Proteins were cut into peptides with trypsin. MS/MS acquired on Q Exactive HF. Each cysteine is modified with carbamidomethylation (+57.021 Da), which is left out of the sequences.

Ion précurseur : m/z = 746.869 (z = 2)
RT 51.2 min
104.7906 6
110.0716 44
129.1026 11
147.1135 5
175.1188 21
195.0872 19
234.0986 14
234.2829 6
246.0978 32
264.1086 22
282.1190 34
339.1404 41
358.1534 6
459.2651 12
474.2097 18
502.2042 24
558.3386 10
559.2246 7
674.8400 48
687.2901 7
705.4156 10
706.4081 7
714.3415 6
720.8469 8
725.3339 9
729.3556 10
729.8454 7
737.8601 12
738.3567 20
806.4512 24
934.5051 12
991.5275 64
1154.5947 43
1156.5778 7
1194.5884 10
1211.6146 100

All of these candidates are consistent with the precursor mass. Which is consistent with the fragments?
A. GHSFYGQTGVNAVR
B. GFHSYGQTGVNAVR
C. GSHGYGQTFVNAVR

GSHGYGQTFVNAVR, labeled C. Matched b and y ion counts: 6 for A, 3 for B and 14 for C.

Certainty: confident
Fragment ions:
- 110.0716: immonium H
- 175.1188: y1
- 195.0872: internal-HG
- 264.1086: b3-H2O
- 282.1190: b3
- 339.1404: b4
- 358.1534: internal-HGY
- 459.2651: y4
- 474.2097: a5
- 502.2042: b5
- 558.3386: y5
- 559.2246: b6
- 674.8400: y12 2+
- 687.2901: b7
- 737.8601: parent-H2O 2+
- 738.3567: parent-NH3 2+
- 806.4512: y7
- 934.5051: y8
- 991.5275: y9
- 1154.5947: y10
- 1194.5884: y11-NH3
- 1211.6146: y11